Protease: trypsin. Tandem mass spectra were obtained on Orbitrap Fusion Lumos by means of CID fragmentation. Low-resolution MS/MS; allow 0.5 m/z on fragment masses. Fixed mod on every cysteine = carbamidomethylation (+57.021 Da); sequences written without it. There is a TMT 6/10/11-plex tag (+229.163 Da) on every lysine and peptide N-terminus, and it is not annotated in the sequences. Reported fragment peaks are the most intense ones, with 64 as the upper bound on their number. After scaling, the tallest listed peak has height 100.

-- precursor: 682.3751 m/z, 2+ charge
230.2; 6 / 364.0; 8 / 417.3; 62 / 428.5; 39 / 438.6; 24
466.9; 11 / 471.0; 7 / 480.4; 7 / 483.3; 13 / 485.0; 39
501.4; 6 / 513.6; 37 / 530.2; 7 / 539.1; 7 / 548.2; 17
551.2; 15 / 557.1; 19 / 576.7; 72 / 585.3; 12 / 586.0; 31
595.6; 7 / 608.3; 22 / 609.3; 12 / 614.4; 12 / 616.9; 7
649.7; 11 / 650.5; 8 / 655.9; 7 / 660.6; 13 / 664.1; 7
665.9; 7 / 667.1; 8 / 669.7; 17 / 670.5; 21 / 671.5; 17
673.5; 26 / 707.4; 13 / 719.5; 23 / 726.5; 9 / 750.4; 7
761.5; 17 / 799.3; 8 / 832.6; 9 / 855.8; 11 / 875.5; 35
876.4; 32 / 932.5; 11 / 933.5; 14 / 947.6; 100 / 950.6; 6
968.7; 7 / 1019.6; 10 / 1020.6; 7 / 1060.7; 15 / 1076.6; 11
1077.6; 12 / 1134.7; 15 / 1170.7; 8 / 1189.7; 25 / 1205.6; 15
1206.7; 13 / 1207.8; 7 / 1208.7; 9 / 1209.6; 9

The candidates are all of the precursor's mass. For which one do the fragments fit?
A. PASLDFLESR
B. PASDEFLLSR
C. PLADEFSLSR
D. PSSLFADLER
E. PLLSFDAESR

It is D, PSSLFADLER. Matched b and y ions per candidate: 3 for A, 4 for B, 2 for C, 10 for D and 1 for E.

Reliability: 0.99
Assignments:
ion	m/z
b7	947.6
y3	417.3
prec-H2O²⁺	673.5
b9	1189.7
b5	761.5
b8	1060.7
y8-NH3	933.5
b3-H2O	483.3
b4	614.4
y5-H2O	585.3
y8-H2O	932.5
y9-H2O	1019.6
b6	832.6
y6	750.4
y8	950.6
b3	501.4